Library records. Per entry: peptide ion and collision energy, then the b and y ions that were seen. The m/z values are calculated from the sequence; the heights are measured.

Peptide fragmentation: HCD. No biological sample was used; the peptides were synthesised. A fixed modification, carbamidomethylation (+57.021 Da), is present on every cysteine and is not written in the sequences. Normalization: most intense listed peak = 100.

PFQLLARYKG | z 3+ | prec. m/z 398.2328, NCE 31
204.134	5	y2
245.128	16	b2
262.153	5	y4^2+
354.214	5	y6^2+
367.198	5	y3
373.187	43	b3
410.756	6	y7^2+
486.271	9	b4
495.282	5	b8^2+
523.299	12	y4
594.336	62	y5
707.420	91	y6
820.504	100	y7
948.562	6	y8

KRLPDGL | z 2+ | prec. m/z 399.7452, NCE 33
132.102	94	y1
189.123	54	y2
285.203	27	b2
305.687	39	b5^2+
334.198	29	b6^2+
398.287	32	b3
401.203	33	y4
610.367	100	b5
667.389	72	b6
670.388	46	y6

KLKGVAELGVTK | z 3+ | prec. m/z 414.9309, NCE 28
147.113	20	y1
242.186	8	b2
248.160	54	y2
259.171	9	y5^2+
263.689	3	b5^2+
299.208	4	b6^2+
347.229	9	y3
359.211	3	y7^2+
363.729	8	b7^2+
370.281	10	b3
404.250	100	y4
420.271	2	b8^2+
427.303	2	b4
448.782	2	b9^2+
501.303	9	y10^2+
517.334	65	y5
526.371	10	b5
548.840	3	b11^2+
557.845	12	y11^2+
597.408	10	b6
646.377	35	y6
717.414	26	y7
726.451	25	b7
839.535	1	b8
873.504	13	y9
896.556	8	b9
995.625	1	b10

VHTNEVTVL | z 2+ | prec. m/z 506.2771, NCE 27
132.102	48	y1
231.170	46	y2
237.135	6	b2
291.138	2	b5^2+
332.218	6	y3
338.182	4	b3
340.672	9	b6^2+
391.196	35	b7^2+
440.730	2	b8^2+
452.225	4	b4
581.268	43	b5
680.336	52	b6
781.384	100	b7
880.452	44	b8

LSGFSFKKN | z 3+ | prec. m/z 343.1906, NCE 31
133.061	40	y1
201.123	12	b2
261.156	80	y2
268.663	4	y4^2+
312.179	24	y5^2+
385.713	32	y6^2+
389.251	44	y3
405.213	10	b4
414.224	42	y7^2+
457.740	36	y8^2+
536.319	34	y4
623.351	100	y5
770.420	15	y6
827.441	7	y7

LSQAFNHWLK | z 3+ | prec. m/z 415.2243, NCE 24
147.113	17	y1
201.123	14	b2
260.197	8	y2
292.171	1	y4^2+
349.193	3	y5^2+
422.727	8	y6^2+
446.276	10	y3
458.245	23	y7^2+
522.275	11	y8^2+
565.791	100	y9^2+
583.335	7	y4
697.378	12	y5
844.446	19	y6
915.484	34	y7
984.469	5	b8

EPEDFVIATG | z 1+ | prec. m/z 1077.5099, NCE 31
177.087	9	y2
227.103	25	b2
248.124	3	y3
356.145	6	b3
471.172	22	b4
618.241	78	b5
717.309	100	b6
830.393	22	b7
901.430	9	b8

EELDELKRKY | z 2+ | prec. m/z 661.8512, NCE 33
182.081	3	y1
259.092	63	b2
310.176	11	y2
354.232	4	y5^2+
372.177	4	b3
418.753	13	y6^2+
466.277	31	y3
476.267	26	y7^2+
487.203	6	b4
507.267	3	b8^2+
532.809	59	y8^2+
571.314	36	b9^2+
594.372	44	y4
597.330	19	y9^2+
616.246	5	b5
707.456	49	y5
836.499	59	y6
951.526	100	y7
1013.526	6	b8
1064.610	56	y8
1141.621	3	b9
1193.652	4	y9

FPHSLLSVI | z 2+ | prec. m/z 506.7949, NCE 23
132.102	100	y1
231.170	30	y2
318.202	6	y3
391.713	6	b7^2+
441.248	18	b8^2+
582.303	5	b5
695.388	27	b6
782.420	71	b7
881.488	72	b8

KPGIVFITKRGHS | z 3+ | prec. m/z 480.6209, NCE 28
106.050	4	y1
226.155	4	b2
300.130	1	y3
343.191	4	y6^2+
399.733	2	y7^2+
456.231	3	y4
473.267	4	y8^2+
495.329	3	b5
522.801	6	y9^2+
579.343	3	y10^2+
584.326	4	y5
607.854	21	y11^2+
642.397	6	b6
656.380	100	y12^2+
667.906	5	b12^2+
685.374	11	y6
798.458	4	y7
945.526	6	y8
1044.595	2	y9

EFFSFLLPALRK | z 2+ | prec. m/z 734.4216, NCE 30
147.113	1	y1
277.118	31	b2
303.214	3	y2
416.298	1	y3
424.187	8	b3
479.316	3	y8^2+
487.335	2	y4
511.219	6	b4
522.832	5	y9^2+
584.388	100	y5
596.366	12	y10^2+
658.287	4	b5
669.900	2	y11^2+
697.472	51	y6
771.371	7	b6
810.556	48	y7
884.455	3	b7
957.624	26	y8
1044.656	37	y9
1191.725	19	y10

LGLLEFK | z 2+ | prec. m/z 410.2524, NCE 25
147.113	3	y1
171.113	16	b2
284.197	8	b3
294.181	19	y2
325.200	5	y5^2+
423.224	9	y3
536.308	26	y4
649.392	29	y5
706.413	100	y6

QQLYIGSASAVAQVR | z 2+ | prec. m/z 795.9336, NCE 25
175.119	3	y1
257.124	19	b2
274.187	2	y2
370.208	16	b3
402.246	4	y3
473.283	11	y4
533.272	12	b4
572.352	5	y5
611.333	3	y12^2+
643.389	5	y6
646.356	7	b5
730.421	15	y7
801.458	13	y8
861.446	1	b8
888.490	16	y9
945.511	100	y10
1058.595	44	y11
1221.659	28	y12
1334.743	23	y13

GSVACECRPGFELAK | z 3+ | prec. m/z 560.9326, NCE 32
145.061	5	b2
147.113	9	y1
218.150	9	y2
244.129	4	b3
315.166	3	b4
331.234	5	y3
459.264	1	y8^2+
460.277	2	y4
539.279	9	y9^2+
603.800	12	y10^2+
611.261	2	b11^2+
683.816	54	y11^2+
719.334	100	y12^2+
761.419	5	y7
768.869	18	y13^2+
1221.514	2	b11